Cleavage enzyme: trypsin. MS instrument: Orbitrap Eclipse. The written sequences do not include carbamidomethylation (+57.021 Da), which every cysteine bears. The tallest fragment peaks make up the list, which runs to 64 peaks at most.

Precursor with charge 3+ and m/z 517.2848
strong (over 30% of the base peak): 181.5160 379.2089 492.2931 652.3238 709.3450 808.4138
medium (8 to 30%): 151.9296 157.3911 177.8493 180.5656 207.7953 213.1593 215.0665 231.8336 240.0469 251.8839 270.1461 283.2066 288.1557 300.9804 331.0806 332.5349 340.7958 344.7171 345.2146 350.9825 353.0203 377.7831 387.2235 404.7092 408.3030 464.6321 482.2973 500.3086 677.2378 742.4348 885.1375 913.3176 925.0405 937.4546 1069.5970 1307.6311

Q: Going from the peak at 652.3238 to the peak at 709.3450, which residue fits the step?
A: The difference is 57.0212, which corresponds to glycine (G), residue mass 57.0215.

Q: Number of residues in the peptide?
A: Length: 14 residues.

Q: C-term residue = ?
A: Arginine (R)

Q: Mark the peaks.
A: 379.21 y3 +GFR | 492.29 y4 +L | 652.32 y5 +C | 709.35 y6 +G | 808.41 y7 +V | 404.71 y7++ | 937.45 y8 +E | 288.16 b3 +SSL | 387.22 b4 +V | 500.31 b5 +L | 742.43 b7 +LE | 270.15 b3-H2O | 482.30 b5-H2O | 213.16 int(LV)

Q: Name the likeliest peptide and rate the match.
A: SSLVLLEVGCLGFR (prob. 99%)

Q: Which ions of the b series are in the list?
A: b3, b4, b5 and b7.